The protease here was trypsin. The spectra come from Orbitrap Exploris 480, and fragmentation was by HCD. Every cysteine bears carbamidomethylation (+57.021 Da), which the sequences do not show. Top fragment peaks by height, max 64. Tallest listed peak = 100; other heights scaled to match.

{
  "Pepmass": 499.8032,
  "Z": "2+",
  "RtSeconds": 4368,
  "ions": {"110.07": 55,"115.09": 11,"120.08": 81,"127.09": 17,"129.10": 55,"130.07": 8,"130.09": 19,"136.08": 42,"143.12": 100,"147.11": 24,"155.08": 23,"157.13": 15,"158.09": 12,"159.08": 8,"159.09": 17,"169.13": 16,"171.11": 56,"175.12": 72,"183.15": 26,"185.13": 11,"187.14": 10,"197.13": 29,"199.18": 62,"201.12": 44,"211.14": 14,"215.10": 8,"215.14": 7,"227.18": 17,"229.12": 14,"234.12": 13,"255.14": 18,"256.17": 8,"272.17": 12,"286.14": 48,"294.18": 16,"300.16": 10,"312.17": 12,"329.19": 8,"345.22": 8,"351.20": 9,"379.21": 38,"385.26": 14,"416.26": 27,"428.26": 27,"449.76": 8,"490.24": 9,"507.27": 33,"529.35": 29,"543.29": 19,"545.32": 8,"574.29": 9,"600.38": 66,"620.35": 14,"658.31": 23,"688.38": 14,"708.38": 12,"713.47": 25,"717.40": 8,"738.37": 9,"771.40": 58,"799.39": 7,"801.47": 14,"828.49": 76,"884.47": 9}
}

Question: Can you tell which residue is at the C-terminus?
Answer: The residue is arginine (R).

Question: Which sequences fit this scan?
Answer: AVDIAIAAVR (99%)

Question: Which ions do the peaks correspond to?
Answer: a2 143.12; y1-NH3 158.09; b2 171.11; y1 175.12; AIA internal 256.17; b3 286.14; DIA internal 300.16; y3 345.22; y4 416.26; y5 529.35; y6 600.38; y7 713.47; y8 828.49

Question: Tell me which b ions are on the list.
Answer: b2 and b3.

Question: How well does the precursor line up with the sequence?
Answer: The error is -0.2 ppm relative to the theoretical m/z of 499.8033.

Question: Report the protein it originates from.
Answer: Macro domain-containing protein (Rmet_1844, Q1LMA3), residues 134 to 143.

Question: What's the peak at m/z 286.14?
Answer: It is b3 at m/z 286.14: the first 3 residues (AVD), charge 1+.